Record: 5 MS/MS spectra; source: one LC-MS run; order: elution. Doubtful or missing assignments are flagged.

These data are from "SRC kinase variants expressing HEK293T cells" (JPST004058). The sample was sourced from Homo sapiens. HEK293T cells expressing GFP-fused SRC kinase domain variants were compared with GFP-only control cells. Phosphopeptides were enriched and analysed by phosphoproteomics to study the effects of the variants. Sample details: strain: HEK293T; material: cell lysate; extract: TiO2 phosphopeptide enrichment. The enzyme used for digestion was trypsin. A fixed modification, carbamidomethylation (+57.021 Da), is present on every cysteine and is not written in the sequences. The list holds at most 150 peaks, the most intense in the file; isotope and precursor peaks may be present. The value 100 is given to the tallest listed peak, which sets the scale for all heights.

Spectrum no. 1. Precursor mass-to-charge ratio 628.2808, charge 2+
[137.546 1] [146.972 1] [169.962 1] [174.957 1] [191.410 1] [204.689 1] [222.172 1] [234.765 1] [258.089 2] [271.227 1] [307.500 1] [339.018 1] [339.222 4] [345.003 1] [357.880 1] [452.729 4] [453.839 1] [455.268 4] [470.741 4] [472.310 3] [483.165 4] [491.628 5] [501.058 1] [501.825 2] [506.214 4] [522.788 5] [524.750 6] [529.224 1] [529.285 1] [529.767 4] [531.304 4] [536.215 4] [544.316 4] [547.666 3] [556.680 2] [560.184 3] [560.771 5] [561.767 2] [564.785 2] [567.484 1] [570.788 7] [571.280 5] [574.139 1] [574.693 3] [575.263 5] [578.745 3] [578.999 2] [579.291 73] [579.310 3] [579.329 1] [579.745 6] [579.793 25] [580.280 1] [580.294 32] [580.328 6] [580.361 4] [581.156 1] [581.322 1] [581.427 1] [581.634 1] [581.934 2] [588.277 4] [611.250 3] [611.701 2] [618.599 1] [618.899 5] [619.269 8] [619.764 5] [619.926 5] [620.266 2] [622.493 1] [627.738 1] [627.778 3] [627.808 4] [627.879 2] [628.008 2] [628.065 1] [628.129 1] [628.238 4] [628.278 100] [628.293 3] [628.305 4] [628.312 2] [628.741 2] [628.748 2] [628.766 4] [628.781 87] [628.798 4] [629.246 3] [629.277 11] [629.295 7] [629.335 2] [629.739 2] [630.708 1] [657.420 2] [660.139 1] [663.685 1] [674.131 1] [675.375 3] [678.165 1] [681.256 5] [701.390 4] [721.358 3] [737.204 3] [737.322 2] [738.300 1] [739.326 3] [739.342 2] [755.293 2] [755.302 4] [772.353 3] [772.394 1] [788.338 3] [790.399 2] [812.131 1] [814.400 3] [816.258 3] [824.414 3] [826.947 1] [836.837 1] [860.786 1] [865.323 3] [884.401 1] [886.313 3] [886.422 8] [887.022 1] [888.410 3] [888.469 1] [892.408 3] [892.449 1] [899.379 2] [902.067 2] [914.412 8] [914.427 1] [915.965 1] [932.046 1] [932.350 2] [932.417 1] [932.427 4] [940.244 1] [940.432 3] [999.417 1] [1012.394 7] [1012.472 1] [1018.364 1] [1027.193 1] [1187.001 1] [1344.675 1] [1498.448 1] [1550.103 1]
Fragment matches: 588.277 y5 | 755.302 b7 | 1012.394 b9 +PC | 914.427 y9-H3PO4 | 506.214 b4-H2O | 914.412 b9-H3PO4 | 579.291 precursor-H3PO4++ | 619.269 precursor-H2O++ | 628.278 precursor++
Rank 1: RSLS[+79.9663]GSSPCPK (confidence 0.30); else RSLSGS[+79.9663]SPCPK (confidence 0.30); else RS[+79.9663]LSGSSPCPK (confidence 0.20); else RSLSGSS[+79.9663]PCPK (confidence 0.10)

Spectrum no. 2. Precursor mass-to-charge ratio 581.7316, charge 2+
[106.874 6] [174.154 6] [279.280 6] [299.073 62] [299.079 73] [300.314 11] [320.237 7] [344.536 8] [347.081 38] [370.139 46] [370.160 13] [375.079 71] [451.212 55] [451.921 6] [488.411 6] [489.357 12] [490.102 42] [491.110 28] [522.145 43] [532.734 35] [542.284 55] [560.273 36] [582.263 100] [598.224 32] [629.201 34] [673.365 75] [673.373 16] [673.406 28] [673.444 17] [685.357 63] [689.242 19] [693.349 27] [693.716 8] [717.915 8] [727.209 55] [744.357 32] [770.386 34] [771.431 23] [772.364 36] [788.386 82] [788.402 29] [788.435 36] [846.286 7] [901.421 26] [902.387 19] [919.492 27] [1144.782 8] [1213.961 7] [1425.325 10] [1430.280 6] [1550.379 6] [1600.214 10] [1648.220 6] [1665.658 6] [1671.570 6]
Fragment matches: 560.273 y5 | 673.365 y6 +L | 788.386 y7 +D | 375.079 b2 +Y[+79.9663]M | 490.102 b3 +D | 770.386 y7-H2O | 901.421 y8-H2O | 902.387 y8-NH3 | 451.212 y8-H2O++ | 347.081 a2 | 532.734 precursor-H3PO4++ | 491.110 b3 13C
Rank 1: Y[+79.9663]MDLAENAR (confidence 0.90)

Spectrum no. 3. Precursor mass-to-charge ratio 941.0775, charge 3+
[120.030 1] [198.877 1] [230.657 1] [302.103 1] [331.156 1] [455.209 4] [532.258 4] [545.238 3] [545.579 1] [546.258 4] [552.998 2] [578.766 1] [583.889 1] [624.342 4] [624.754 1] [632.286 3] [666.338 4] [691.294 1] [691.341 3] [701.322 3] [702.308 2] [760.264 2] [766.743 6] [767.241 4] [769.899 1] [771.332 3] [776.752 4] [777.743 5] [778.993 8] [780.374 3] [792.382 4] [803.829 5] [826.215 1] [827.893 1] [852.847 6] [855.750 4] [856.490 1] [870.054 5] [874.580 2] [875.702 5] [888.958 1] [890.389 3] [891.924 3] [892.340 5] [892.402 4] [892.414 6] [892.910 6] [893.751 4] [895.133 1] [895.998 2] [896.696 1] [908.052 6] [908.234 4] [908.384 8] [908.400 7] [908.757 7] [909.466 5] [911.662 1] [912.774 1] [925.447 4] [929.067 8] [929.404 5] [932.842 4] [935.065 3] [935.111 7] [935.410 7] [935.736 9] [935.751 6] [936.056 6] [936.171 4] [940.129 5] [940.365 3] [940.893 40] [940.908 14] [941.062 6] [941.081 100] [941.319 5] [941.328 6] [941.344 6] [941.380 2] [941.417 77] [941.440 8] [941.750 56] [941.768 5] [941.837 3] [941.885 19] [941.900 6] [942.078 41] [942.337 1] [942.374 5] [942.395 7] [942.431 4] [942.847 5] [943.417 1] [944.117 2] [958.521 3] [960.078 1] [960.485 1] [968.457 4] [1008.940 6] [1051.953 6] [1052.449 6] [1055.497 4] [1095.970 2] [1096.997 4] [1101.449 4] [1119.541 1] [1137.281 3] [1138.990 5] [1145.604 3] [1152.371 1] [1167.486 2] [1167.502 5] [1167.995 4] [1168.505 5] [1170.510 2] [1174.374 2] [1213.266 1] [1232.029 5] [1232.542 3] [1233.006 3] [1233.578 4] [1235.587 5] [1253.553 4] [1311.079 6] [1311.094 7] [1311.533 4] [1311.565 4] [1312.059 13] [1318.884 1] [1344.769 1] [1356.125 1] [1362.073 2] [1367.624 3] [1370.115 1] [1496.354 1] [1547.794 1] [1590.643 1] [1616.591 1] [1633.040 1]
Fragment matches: 666.338 y5 | 780.374 y7 +GG | 968.457 y9 +ST | 1055.497 y10 +S | 578.766 y11++ +T | 1051.953 y19++ | 1138.990 y21++ +SS | 1167.502 y22++ +G | 1232.029 y23++ +E | 1311.079 y25++ +GT | 908.052 y26+++ +T | 632.286 b7 | 1119.541 b12 | 1145.604 y12-H3PO4 | 1233.578 y24-H3PO4++ | 701.322 b8-H2O | 908.400 precursor-H3PO4+++ | 935.065 precursor-H2O+++ | 935.410 precursor-NH3+++ | 941.081 precursor+++ | 908.384 y26+++ 13C | 935.736 precursor-NH3+++ 13C | 935.751 precursor-NH3+++ 13C | 1052.449 y19++ 13C | 1167.995 y22++ 13C | 1168.505 y22++ 13C2
Rank 1: VTGTEGSSSTLVDY[+79.9663]TSTSSTGGS[+79.9663]PVRK (confidence 0.65); else VTGTEGSSSTLVDYT[+79.9663]STSSTGGS[+79.9663]PVRK (confidence 0.15); else VTGTEGSSSTLVDYTS[+79.9663]TSSTGGS[+79.9663]PVRK (confidence 0.10)

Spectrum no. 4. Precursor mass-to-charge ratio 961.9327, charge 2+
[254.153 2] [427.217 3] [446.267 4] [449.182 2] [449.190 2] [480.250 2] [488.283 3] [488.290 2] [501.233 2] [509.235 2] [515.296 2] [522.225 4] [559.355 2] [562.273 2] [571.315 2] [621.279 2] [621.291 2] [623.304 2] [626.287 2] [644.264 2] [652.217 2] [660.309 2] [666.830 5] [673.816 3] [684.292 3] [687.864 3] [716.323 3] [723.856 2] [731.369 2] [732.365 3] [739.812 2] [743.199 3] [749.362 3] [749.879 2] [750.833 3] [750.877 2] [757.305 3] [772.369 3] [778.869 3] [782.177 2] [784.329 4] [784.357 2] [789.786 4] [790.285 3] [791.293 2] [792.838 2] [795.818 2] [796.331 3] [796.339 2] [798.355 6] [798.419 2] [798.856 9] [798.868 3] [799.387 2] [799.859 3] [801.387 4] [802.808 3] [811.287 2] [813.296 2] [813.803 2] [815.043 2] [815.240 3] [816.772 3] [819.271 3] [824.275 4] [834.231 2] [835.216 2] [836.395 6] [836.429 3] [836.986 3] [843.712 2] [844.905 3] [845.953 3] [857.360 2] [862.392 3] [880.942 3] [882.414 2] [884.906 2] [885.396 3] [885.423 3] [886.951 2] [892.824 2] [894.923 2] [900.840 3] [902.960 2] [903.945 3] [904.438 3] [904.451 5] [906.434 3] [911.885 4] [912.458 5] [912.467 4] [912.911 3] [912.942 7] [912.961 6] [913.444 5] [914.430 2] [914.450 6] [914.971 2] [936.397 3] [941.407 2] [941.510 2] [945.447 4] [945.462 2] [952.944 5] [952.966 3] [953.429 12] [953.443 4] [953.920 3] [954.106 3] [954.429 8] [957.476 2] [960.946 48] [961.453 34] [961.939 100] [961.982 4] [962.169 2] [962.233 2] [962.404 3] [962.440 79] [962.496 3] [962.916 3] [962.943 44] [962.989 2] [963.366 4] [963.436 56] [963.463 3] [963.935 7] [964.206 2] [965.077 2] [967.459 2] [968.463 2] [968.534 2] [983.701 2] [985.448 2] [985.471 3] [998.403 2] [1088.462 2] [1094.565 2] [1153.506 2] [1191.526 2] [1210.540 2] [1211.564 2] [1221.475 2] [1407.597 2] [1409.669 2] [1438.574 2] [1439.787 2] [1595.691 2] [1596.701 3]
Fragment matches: 446.267 y4 | 559.355 y5 +L | 1153.506 y11 | 1210.540 y12 +G | 1595.691 y17 | 798.355 y17++ | 862.392 y19++ +GA | 626.287 b8 | 857.360 b11 +SGS | 684.292 y14-NH3++ | 749.362 y17-H3PO4++ | 522.225 b7-NH3 | 912.942 precursor-H3PO4++ | 952.944 precursor-H2O++ | 953.429 precursor-NH3++ | 798.856 y17++ 13C | 913.444 precursor-H3PO4++ 13C | 953.443 precursor-H2O++ 13C | 1596.701 y17 13C
Rank 1: QAGAPGGSSGSGGS[+79.9663]PELSALR (confidence 0.65); else QAGAPGGSSGS[+79.9663]GGSPELSALR (confidence 0.15); else QAGAPGGSS[+79.9663]GSGGSPELSALR (confidence 0.05)

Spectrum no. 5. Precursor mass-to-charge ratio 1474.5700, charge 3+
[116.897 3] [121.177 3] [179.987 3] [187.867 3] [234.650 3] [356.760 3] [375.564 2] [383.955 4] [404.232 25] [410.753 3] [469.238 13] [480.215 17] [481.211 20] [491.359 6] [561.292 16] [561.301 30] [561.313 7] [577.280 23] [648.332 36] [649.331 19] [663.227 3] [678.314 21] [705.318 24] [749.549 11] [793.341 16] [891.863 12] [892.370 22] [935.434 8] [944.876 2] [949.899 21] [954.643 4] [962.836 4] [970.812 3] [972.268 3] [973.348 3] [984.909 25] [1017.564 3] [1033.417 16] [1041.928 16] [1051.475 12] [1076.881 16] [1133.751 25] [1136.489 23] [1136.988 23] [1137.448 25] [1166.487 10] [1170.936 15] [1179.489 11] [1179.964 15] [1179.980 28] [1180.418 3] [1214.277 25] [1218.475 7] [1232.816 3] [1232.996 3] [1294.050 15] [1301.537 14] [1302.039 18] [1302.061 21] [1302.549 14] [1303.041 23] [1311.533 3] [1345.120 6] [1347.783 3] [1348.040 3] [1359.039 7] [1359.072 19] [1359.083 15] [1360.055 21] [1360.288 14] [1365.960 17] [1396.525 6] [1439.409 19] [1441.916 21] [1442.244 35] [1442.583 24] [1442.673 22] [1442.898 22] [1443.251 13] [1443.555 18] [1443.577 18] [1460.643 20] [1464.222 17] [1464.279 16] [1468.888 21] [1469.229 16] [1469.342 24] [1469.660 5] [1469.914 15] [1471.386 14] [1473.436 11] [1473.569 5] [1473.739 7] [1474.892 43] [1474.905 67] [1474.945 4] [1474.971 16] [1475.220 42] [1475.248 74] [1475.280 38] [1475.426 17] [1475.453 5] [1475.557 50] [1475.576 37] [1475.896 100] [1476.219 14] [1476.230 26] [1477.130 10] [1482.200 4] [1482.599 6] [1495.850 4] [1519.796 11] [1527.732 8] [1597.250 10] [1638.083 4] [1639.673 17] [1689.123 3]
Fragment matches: 561.301 y5 | 648.332 y6 +S | 935.434 y9 +DAT | 705.318 y13++ | 891.863 y17++ | 1041.928 y20++ +DAN | 1179.489 y23++ +SST | 1301.537 y25++ +PF | 480.215 b4 | 678.314 b6 +PT | 793.341 b7 +D | 1033.417 y20-NH3++ | 1441.916 precursor-H3PO4+++ | 1468.888 precursor-NH3+++ | 649.331 y6 13C | 892.370 y17++ 13C | 1179.980 y23++ 13C | 1302.039 y25++ 13C | 1302.549 y25++ 13C2 | 1303.041 y25++ 13C3 | 1442.244 precursor-H3PO4+++ 13C | 1442.583 precursor-H3PO4+++ 13C2 | 1469.229 precursor-NH3+++ 13C
Rank 1: TQSYPTDWS[+79.9663]DDESNNPFSSTDANGDSNPFDDDATSGTEVR (confidence 0.55); else TQSYPTDWSDDES[+79.9663]NNPFSSTDANGDSNPFDDDATSGTEVR (confidence 0.20); else TQSY[+79.9663]PTDWSDDESNNPFSSTDANGDSNPFDDDATSGTEVR (confidence 0.10)